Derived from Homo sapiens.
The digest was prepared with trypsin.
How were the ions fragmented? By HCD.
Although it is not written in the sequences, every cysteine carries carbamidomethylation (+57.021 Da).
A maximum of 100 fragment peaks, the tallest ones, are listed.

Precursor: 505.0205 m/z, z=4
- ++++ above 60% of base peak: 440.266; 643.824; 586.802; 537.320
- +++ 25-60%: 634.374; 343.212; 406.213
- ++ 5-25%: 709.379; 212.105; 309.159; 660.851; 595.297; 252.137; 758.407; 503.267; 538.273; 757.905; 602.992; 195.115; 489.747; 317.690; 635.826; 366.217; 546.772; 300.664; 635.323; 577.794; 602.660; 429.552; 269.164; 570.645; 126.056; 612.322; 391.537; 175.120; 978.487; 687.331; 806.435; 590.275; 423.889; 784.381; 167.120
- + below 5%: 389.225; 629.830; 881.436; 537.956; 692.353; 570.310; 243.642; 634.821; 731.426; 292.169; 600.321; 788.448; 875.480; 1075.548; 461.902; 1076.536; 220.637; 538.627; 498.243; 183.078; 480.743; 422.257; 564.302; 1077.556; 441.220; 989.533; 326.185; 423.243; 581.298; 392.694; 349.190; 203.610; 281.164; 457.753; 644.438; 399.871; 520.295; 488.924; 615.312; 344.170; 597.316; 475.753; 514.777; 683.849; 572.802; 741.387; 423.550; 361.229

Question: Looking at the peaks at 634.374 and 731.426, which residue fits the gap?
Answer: Delta = 97.052; match: proline (P) (residue mass 97.053).

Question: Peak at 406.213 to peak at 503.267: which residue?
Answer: The residue mass of proline (P) is 97.053, which matches the gap of 97.054.

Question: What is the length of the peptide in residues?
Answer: 21 amino acid residues.

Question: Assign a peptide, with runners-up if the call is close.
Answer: GGPPPPPPPPHNSGPPPPPAR
Est. probability: 0.99

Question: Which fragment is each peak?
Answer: 167.120 [int(PP-CO)] | 175.120 [y1] | 195.115 [int(PP)] | 212.105 [b3] | 220.637 [y4^2] | 252.137 [int(GPP)] | 269.164 [y5^2] | 281.164 [a4] | 292.169 [int(PPP)] | 309.159 [b4] | 317.690 [y6^2] | 326.185 [y3-NH3] | 343.212 [y3] | 349.190 [int(GPPP)] | 366.217 [y7^2] | 389.225 [int(PPPP)] | 406.213 [b5] | 422.257 [y4-H2O] | 423.243 [y4-NH3] | 440.266 [y4] | 503.267 [b6] | 514.777 [b11^2] | 520.295 [y5-NH3] | 537.320 [y5] | 537.956 [y16^3] | 570.310 [y17^3] | 570.645 [y17^3+i] | 590.275 [int(PPHNSG)] | 600.321 [b7] | 602.660 [y18^3] | 602.992 [y18^3+i] | 612.322 [y12^2] | 615.312 [b13^2] | 634.374 [y6] | 634.821 [b14-H2O^2] | 643.824 [b14^2] | 660.851 [y13^2] | 692.353 [b15^2] | 709.379 [y14^2] | 731.426 [y7] | 757.905 [y15^2] | 758.407 [y15^2+i] | 788.448 [y8] | 806.435 [y16^2] | 875.480 [y9] | 989.533 [y10]

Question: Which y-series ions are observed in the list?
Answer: y1, y3, y4, y5, y6, y7, y8, y9, y10, y12, y13, y14, y15, y16, y17 and y18.

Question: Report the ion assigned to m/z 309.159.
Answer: The peak at m/z 309.159 comes from b4, that is, the first 4 residues (GGPP), charge 1+.